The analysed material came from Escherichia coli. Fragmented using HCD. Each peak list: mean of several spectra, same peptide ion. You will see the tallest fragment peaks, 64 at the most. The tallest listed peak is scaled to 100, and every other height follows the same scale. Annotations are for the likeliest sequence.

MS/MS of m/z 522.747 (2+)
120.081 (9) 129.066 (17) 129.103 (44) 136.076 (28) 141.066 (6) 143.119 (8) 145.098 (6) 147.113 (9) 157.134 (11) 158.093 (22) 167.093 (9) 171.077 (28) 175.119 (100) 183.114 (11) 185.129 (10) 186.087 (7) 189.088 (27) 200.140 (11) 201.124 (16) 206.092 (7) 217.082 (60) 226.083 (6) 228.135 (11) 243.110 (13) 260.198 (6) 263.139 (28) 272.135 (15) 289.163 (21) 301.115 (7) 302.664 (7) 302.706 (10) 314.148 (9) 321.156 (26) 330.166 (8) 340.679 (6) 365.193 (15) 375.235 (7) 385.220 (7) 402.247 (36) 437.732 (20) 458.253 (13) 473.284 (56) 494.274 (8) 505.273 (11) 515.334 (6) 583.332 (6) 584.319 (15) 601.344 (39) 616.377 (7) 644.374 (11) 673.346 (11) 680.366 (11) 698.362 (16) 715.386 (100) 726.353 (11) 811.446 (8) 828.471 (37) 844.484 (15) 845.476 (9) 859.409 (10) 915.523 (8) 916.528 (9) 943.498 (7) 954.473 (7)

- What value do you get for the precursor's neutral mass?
  A neutral mass of 1043.479 Da follows from (m/z − 1.00728) × 2.

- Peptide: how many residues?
  A total of 9 residues.

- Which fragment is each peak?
  a2 158.09
y1 175.12
b2 186.09
b3 301.12
y3 458.25
y5 673.35
y7 859.41

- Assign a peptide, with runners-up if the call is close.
  ANDATNPWR
Confidence: near certain
Runners-up: none found

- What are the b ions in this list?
  b2 and b3.

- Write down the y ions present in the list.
  y1, y3, y5 and y7.

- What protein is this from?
  Probable bifunctional chitinase/lysozyme (chiA, P13656), residues 63 to 71.

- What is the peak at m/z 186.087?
  The peak at m/z 186.087 belongs to b2, i.e. the first 2 residues (AN), charge 1+.